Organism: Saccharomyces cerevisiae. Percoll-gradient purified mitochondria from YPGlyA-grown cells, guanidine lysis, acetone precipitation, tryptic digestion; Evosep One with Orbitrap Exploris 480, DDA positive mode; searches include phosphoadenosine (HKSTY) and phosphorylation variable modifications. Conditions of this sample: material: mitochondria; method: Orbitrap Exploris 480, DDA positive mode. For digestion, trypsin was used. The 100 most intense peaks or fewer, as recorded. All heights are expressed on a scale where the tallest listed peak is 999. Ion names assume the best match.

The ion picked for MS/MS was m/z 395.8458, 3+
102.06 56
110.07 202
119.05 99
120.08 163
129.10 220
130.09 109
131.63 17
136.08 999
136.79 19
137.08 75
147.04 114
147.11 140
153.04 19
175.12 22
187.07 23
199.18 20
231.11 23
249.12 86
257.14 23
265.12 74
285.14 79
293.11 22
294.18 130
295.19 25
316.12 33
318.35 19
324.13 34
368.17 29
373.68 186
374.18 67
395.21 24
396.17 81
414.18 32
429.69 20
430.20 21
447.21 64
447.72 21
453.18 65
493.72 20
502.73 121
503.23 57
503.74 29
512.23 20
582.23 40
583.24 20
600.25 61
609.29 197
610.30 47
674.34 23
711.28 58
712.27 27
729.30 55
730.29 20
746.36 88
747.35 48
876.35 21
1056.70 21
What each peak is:
- y1, 147.11
- y2, 294.18
- y5, 609.29
- y6, 746.36
- y6++, 373.68
- y7++, 447.21
- b2, 293.11
- y1-H2O, 129.10
- y1-NH3, 130.09
- y8-H2O++, 502.73
- a2, 265.12
- int(GE), 187.07
- int(FH-CO), 257.14
- int(FH), 285.14
- int(GEE), 316.12
- int(HGE), 324.13
- int(EFH-H2O), 396.17
- int(EFH), 414.18
- int(HGEE), 453.18
- immonium E, 102.06
- immonium H, 110.07
- immonium F, 120.08
- immonium Y, 136.08
- immonium Y iso1, 137.08
- y2 iso1, 295.19
- y6++ iso1, 374.18
- y8-H2O++ iso1, 503.23
- y5 iso1, 610.30
Top hit: YEFHGEEFK
P(correct): 0.99
Formula: C56H72N12O17 | Calculated mass: 1184.5138 Da | Intensity explained: 77% | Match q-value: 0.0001 | Source protein: Putative Xaa-Pro aminopeptidase FRA1 (FRA1, Q07825) | Protein positions: 294-302 | Organism: Saccharomyces cerevisiae | Precursor neutral mass: 1184.516 Da